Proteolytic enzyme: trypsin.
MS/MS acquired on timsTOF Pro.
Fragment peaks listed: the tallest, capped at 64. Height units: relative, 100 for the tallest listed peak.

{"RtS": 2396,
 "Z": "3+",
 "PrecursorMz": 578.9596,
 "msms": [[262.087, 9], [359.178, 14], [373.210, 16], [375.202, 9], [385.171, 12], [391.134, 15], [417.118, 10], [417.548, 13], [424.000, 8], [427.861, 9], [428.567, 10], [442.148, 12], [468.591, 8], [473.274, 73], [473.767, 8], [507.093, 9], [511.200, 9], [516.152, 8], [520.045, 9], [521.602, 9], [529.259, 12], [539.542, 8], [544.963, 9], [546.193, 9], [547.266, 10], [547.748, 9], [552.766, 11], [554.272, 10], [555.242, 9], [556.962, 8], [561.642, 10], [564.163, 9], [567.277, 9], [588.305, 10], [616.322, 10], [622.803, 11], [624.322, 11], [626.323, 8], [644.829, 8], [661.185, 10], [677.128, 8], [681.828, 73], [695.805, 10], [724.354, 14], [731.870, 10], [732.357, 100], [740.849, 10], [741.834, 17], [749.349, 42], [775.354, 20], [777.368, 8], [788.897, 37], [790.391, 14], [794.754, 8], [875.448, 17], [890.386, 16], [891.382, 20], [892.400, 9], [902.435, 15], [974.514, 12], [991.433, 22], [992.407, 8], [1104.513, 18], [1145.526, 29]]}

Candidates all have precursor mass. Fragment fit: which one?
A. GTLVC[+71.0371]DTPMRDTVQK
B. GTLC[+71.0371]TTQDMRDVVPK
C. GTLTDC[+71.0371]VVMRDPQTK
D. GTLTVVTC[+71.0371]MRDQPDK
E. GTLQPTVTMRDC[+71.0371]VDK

(C)

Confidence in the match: secure, 99%
Interpreted peaks:
373.21  b4
473.27  y4
588.31  y5
622.80  b11-H2O(2+)
624.32  y10(2+)
681.83  y11(2+)
732.36  y12(2+)
788.90  y13(2+)
875.45  y7
974.51  y8